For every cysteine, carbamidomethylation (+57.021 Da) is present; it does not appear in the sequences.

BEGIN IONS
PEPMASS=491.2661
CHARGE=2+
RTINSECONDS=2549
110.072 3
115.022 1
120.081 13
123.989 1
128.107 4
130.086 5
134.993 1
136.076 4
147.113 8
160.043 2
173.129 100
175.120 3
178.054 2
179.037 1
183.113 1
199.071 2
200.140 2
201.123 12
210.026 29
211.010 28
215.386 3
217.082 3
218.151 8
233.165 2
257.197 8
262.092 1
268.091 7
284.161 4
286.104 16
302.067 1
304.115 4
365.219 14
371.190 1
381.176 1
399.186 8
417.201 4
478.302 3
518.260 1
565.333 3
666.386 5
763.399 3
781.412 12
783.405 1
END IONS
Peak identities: 147.113 y1, 218.151 y2, 365.219 y3, 478.302 y4, 565.333 y5, 666.386 y6, 781.412 y7, 201.123 b2, 417.201 b4, 130.086 y1-17, 200.140 y2-18, 763.399 y7-18, 183.113 b2-18, 399.186 b4-18, 173.129 a2, 199.071 int DT-18, 217.082 int DT, 286.104 int DTS-18, 304.115 int DTS, 120.081 imm(F)
Proposed sequence: SLDTSLFAK
Chance of being right: 99%
Mods: none; Elemental formula: C44H72N10O15; Theoretical neutral mass: 980.5179 Da; Mass error: -0.2 ppm; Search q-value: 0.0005; From protein: Splicing factor 3A subunit 3 (Sf3a3, Q9D554); Taxon: Mus musculus; Stretches of unproven order: S1-L2

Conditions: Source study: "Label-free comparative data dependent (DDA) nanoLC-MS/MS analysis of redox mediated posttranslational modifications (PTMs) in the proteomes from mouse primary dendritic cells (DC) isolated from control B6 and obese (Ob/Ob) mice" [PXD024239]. Sampled organism(s): Mus musculus. enzyme=trypsin. MS used: Q Exactive HF.